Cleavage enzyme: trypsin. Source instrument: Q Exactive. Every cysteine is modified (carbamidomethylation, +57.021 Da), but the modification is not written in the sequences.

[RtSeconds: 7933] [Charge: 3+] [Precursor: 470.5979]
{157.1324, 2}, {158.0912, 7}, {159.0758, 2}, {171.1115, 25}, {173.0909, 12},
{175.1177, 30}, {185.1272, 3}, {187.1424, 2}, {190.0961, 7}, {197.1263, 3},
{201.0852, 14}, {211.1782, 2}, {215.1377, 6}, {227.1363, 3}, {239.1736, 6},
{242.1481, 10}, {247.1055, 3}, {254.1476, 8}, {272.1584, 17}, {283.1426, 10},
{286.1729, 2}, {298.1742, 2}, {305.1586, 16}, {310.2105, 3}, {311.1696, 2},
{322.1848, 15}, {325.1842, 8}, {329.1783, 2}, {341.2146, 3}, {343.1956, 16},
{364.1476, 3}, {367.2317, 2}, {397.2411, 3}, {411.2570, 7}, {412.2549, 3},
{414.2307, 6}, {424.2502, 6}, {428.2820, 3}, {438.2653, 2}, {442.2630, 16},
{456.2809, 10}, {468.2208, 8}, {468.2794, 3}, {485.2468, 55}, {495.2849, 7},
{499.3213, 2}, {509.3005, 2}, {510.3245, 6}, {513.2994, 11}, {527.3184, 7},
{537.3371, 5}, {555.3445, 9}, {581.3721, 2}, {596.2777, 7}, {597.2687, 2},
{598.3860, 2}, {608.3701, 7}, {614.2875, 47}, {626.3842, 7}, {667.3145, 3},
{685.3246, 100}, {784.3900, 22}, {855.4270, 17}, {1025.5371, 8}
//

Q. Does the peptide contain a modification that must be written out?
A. Nope.

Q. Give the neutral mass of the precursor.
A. Taking the proton mass 1.00728 off the m/z and then multiplying by 3 gives 1408.772 Da.

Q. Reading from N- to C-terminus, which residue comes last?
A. That is arginine (R).

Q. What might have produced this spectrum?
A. VALTGLAVAEYFR (0.98)

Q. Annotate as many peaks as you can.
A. 157.1324 int AL-28, 158.0912 y1-17, 159.0758 int TG, 171.1115 b2, 173.0909 int AE-28, 175.1177 y1, 185.1272 int AL, 187.1424 int LT-28, 197.1263 int LT-18, 201.0852 int AE, 215.1377 int LT, 242.1481 int GLA, 254.1476 int LTG-18, 272.1584 int LTG, 286.1729 int ALT, 305.1586 y2-17, 322.1848 y2, 341.2146 int GLAV, 343.1956 int ALTG, 364.1476 int AEY, 367.2317 b4-18, 424.2502 b5-18, 442.2630 b5, 468.2208 y3-17, 485.2468 y3, 537.3371 b6-18, 555.3445 b6, 596.2777 y4-18, 598.3860 a7, 608.3701 b7-18, 614.2875 y4, 626.3842 b7, 667.3145 y5-18, 685.3246 y5, 784.3900 y6, 855.4270 y7, 1025.5371 y9

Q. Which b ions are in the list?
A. b2, b5, b6 and b7.